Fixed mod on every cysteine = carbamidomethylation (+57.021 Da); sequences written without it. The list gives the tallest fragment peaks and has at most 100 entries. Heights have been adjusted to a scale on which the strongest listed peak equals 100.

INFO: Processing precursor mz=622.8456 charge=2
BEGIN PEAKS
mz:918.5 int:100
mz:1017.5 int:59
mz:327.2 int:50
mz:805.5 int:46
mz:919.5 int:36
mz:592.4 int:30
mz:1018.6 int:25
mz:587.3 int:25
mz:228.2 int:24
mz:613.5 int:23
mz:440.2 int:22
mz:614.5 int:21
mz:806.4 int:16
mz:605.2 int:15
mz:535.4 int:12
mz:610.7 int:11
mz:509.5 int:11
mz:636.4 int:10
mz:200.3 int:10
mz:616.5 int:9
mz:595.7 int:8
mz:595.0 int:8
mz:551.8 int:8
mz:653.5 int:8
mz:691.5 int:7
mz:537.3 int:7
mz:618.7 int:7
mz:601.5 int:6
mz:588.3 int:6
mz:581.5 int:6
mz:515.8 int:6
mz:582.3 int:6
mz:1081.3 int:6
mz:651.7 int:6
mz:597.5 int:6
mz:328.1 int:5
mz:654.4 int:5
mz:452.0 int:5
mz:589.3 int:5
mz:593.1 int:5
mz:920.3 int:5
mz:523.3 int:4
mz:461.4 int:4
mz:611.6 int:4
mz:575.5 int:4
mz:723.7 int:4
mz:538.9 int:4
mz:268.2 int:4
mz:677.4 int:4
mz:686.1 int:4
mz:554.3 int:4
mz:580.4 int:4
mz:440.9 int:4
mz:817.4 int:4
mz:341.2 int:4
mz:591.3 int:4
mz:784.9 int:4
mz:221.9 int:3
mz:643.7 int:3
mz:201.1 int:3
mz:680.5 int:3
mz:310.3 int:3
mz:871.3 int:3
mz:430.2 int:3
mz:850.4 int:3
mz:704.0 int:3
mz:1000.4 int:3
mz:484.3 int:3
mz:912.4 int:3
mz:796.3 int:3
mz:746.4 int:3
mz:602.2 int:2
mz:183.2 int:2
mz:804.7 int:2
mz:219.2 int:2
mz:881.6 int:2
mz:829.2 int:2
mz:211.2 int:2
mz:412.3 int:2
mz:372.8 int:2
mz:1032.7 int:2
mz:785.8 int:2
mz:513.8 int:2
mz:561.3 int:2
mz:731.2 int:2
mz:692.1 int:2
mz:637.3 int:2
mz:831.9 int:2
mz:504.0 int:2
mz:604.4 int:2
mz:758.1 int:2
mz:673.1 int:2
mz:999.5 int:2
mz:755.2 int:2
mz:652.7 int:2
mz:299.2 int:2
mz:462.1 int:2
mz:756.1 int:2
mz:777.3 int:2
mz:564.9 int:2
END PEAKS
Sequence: NLVLNVGDSSVK (99%)
Molecular formula: C53H93N15O19
Monoisotopic mass: 1243.6772 Da
Precursor error: -0.5 ppm
Intensity explained: 57%
Backbone bonds with an ion: 7 of 11
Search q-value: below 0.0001
Residues the ladder does not order: N1-L2, D8-S9, S10-K12
Identified fragments: 535.4 is y5, 592.4 is y6, 691.5 is y7, 805.5 is y8, 918.5 is y9, 1017.5 is y10, 509.5 is y10^2, 228.2 is b2, 327.2 is b3, 440.2 is b4, 554.3 is b5, 653.5 is b6, 912.4 is b9, 211.2 is b2-NH3, 310.3 is b3-NH3, 537.3 is b5-NH3, 636.4 is b6-NH3, 200.3 is a2, 299.2 is a3, 412.3 is a4, 637.3 is b6-NH3 isotope, 806.4 is y8 isotope, 919.5 is y9 isotope, 1018.6 is y10 isotope

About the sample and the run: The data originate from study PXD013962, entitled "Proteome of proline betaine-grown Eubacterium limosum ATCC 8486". The biological material was derived from Eubacterium limosum. Proteins were digested with trypsin. The instrument in this experiment was Orbitrap Fusion. Low-resolution MS/MS; allow 0.5 m/z on fragment masses.